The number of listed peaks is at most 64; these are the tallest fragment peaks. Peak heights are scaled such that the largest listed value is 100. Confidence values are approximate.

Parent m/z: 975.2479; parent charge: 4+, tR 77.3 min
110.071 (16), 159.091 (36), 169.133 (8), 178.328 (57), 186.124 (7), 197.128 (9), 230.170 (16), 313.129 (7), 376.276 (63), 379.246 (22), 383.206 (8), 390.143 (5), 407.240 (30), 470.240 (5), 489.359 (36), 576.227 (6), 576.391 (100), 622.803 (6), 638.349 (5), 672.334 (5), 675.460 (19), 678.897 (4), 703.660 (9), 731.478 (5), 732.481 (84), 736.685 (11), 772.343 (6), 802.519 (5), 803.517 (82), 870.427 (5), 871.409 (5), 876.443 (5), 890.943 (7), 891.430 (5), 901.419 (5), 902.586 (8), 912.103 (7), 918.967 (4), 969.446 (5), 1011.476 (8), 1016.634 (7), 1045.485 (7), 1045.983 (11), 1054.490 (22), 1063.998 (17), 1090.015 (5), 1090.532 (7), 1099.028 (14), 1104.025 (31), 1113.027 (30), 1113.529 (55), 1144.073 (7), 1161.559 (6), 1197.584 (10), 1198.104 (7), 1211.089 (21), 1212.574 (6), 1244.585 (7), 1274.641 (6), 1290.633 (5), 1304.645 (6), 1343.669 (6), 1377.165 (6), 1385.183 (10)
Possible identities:
#1 LGVHPLSC(cam)HGWVLGEHGDSSVPVWSGMNVAGVSLK(tmt), probability 0.90
Monoisotopic mass: 3896.9657 Da
Explained intensity: 70%
Bonds covered: 14 of 34
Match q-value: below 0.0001
From protein: L-lactate dehydrogenase A chain (LDHA, P00338)
Position in protein: 178-212
Protein's organism: Homo sapiens
Order not shown by the fragments: L1-H4, P5-W11, L13-V21, W24-M27
Interpreted peaks:
* 110.071 = immonium H
* 159.091 = immonium W
* 169.133 = int(VP-CO)
* 197.128 = int(VP)
* 230.170 = tag ion
* 376.276 = y1
* 379.246 = a4
* 383.206 = int(PVW)
* 390.143 = int(SGMN)
* 407.240 = b4
* 470.240 = int(PVWS)
* 489.359 = y2
* 576.391 = y3
* 622.803 = b11++
* 672.334 = b12++
* 675.460 = y4
* 732.481 = y5
* 803.517 = y6
* 902.586 = y7
* 1016.634 = y8
* 1054.490 = b20-H2O++
* 1104.025 = b21-H2O++
* 1113.027 = b21++
* 1113.529 = b21++ isotope
* 1161.559 = b22++
* 1211.089 = b23++
* 1343.669 = b12

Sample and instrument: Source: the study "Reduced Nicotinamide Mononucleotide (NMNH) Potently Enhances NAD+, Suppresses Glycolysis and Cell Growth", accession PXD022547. The sample was prepared from Homo sapiens. The sample: material: cultured cells. For digestion, trypsin was used. Instrument: Orbitrap Fusion Lumos, HCD.